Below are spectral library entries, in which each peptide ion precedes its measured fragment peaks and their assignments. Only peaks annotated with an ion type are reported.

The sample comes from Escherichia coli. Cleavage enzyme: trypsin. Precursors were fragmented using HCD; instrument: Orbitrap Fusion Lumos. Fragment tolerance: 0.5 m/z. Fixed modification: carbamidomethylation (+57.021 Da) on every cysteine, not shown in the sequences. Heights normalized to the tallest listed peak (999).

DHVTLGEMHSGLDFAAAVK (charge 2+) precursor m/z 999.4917
120.20|92 <Imm-F>
129.13|222 <y1-H2O>
147.14|112 <y1>
225.16|152 <a2>
235.16|87 <b2-H2O>
236.11|114 <b2-NH3>
246.26|122 <y2>
253.12|999 <b2>
317.25|150 <y3>
334.15|113 <b3-H2O>
352.17|460 <b3>
388.26|99 <y4>
435.33|224 <b4-H2O>
453.27|210 <b4>
454.21|72 <b4 13C>
548.36|120 <b5-H2O>
606.37|105 <y6>
623.36|113 <b6>
752.34|84 <b7>
770.49|152 <b14++>
806.02|177 <b15++>
817.40|82 <y8-NH3>
978.62|97 <y10>
1115.62|70 <y11>
1259.73|79 <b12-H2O>
1432.69|67 <y14>
How sure: 99%